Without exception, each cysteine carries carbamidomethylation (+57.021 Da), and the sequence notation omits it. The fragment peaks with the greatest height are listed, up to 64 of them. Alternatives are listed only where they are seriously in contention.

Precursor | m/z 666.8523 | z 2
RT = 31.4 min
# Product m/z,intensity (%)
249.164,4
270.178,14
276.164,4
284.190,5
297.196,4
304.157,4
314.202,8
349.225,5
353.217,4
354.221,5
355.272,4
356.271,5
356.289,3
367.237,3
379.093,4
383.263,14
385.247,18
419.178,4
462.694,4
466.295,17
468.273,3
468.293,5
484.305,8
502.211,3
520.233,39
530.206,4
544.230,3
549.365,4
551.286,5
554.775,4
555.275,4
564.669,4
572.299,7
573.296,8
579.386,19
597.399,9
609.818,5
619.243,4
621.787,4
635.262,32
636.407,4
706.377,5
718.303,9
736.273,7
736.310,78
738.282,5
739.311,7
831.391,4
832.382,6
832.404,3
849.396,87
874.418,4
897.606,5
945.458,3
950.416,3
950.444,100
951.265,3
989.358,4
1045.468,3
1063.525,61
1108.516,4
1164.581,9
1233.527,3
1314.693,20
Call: VAVLTITDTRDE
Certainty: confident
Other contenders: n/a
Modified residues: none | Formula: C56H97N15O22 | Bonds covered: 6 of 11 | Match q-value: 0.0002 | Observed mass: 1331.690 Da
Interpreted peaks: 520.233 [y4], 635.262 [y5], 736.310 [y6], 849.396 [y7], 950.444 [y8], 1063.525 [y9], 270.178 [b3], 383.263 [b4], 484.305 [b5], 597.399 [b6], 718.303 [y6-H2O], 831.391 [y7-H2O], 832.382 [y7-NH3], 573.296 [y10-NH3++], 466.295 [b5-H2O], 579.386 [b6-H2O], 355.272 [a4], 385.247 [internal-AVLT]

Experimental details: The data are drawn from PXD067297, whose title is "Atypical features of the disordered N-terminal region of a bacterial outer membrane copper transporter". The biological material was derived from Caulobacter vibrioides NA1000. Sample details: strain: NA1000; medium: PYE. Protein digestion was performed with trypsin. Spectra from timsTOF Pro.